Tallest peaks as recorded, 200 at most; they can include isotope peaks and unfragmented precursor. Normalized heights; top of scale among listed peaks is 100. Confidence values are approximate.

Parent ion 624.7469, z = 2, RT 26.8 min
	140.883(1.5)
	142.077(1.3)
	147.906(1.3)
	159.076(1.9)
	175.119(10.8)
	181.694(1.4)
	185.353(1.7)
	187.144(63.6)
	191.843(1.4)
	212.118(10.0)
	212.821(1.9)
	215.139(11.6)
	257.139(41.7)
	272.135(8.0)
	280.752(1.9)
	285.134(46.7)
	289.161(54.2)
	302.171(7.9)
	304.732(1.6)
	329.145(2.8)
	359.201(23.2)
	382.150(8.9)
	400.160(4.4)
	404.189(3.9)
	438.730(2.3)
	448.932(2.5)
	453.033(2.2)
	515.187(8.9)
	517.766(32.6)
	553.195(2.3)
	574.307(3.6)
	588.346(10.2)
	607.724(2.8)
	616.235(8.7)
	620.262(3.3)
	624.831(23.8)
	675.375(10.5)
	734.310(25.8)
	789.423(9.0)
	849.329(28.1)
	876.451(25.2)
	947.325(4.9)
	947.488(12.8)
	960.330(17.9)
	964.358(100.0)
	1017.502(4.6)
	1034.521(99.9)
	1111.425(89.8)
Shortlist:
1) HFDDNSEDNR (99%)
Modified residues: none
Molecular formula: C49H69N17O22
Share of listed intensity explained: 55%
Bond coverage: 8 of 9
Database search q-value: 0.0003
Precursor neutral mass: 1247.479 Da
Residues the ladder does not order: S6-E7
Fragment ions: y1+ at 175.119, y2+ at 289.161, y3+ at 404.189, y5+ at 620.262, y6+ at 734.310, y7+ at 849.329, y8+ at 964.358, y9+ at 1111.425, b2+ at 285.134, b3+ at 400.160, b4+ at 515.187, b8+ at 960.330, y2-NH3+ at 272.135, y8-NH3+ at 947.325, b3-H2O+ at 382.150, a2+ at 257.139, p-NH3++ at 616.235

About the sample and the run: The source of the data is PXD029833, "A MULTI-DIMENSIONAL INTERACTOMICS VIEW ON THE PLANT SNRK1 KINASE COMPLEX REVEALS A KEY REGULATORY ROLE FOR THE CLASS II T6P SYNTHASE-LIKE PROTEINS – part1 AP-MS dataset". The origin of the sample is Arabidopsis thaliana. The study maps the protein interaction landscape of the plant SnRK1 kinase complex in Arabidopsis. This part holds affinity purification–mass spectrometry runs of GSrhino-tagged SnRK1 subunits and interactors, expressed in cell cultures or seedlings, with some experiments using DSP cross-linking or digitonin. The sample was digested using trypsin.